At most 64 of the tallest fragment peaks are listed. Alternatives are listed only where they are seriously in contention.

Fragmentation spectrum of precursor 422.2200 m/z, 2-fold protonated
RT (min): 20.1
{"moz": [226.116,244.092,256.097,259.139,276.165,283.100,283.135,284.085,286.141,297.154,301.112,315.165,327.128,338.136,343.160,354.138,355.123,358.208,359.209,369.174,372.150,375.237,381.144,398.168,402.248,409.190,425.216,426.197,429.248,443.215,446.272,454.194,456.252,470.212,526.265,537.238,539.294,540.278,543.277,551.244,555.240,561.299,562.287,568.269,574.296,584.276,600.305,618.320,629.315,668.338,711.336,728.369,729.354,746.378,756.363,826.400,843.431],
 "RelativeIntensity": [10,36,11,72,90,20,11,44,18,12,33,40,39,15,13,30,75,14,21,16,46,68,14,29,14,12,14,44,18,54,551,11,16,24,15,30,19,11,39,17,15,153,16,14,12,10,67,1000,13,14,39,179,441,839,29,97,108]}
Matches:
1. PQGDAVTR: 0.99
Mods: none
Theoretical neutral mass: 842.4246 Da
Matched intensity: 82%
Backbone bonds with an ion: 6 of 7
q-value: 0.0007
From protein: D-xylonolactone lactonase (xylC, Q9A9Z1)
Location: 220-227
Taxon: Caulobacter vibrioides
Observed mass: 842.425 Da
Termini: one end was not made by the enzyme
Fragment assignments: b_2 (226.116) | internal GDA (244.092) | y_2-NH3 (259.139) | y_2 (276.165) | b_3 (283.135) | internal DAV (286.141) | internal QGD (301.112) | internal GDAV (343.160) | y_3-NH3 (358.208) | internal QGDA (372.150) | y_3 (375.237) | b_4-NH3 (381.144) | b_4 (398.168) | y_4-NH3 (429.248) | y_4 (446.272) | a_6 (540.278) | b_6-NH3 (551.244) | y_5 (561.299) | b_6 (568.269) | y_6-H2O (600.305) | y_6 (618.320) | y_7-H2O (728.369) | y_7-NH3 (729.354) | y_7 (746.378) | precursor (843.431)

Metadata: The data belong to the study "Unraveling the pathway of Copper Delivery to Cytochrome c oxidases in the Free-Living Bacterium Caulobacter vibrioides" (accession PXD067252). The material is from Caulobacter vibrioides NA1000. Sample conditions: strain: NA1000; material: whole cells. Digestion protease: trypsin. The instrument was timsTOF Pro.